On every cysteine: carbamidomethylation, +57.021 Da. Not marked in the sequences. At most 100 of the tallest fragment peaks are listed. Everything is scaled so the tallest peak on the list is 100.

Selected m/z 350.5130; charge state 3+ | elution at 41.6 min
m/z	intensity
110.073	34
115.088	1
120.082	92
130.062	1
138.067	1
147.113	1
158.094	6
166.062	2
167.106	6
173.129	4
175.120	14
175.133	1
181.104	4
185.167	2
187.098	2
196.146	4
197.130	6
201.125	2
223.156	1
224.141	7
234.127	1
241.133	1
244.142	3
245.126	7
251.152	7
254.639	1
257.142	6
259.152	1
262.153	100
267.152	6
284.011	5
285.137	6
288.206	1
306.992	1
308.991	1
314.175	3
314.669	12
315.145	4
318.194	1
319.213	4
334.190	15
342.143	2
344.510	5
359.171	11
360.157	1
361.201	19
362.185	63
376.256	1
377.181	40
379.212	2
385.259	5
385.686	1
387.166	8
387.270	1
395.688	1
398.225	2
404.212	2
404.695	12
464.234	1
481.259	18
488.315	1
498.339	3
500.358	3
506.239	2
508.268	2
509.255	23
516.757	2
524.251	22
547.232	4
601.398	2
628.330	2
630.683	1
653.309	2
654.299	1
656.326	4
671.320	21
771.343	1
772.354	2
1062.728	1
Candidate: QLHFFDSR (confident)
PTMs: none
Calculated monoisotopic mass: 1048.5090 Da
Precursor mass error: +7.7 ppm
Share of listed intensity explained: 78%
Bonds covered: 6 of 7
Measured neutral mass: 1048.517 Da
What each peak is:
110.07 → H immonium
120.08 → F immonium
158.09 → y1-NH3+
175.12 → y1+
181.10 → b3-H2O++
223.16 → internal LH-CO
224.14 → b2-H2O+
244.14 → y2-H2O+
245.13 → y2-NH3+
251.15 → internal LH
254.64 → b4-H2O++
257.14 → internal HF-CO
262.15 → y2+
285.14 → internal HF
344.51 → parent-H2O+++
359.17 → y3-H2O+
360.16 → y3-NH3+
361.20 → b3-H2O+
362.19 → b3-NH3+
377.18 → y3+
379.21 → b3+
385.69 → b6-H2O++
395.69 → y6-H2O++
398.23 → internal LHF
404.70 → y6++
506.24 → y4-H2O+
508.27 → b4-H2O+
509.26 → b4-NH3+
524.25 → y4+
547.23 → internal HFFD
653.31 → y5-H2O+
654.30 → y5-NH3+
656.33 → b5-NH3+
671.32 → y5+

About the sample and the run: Source species: Homo sapiens. Protease: trypsin. Fragmentation method: HCD.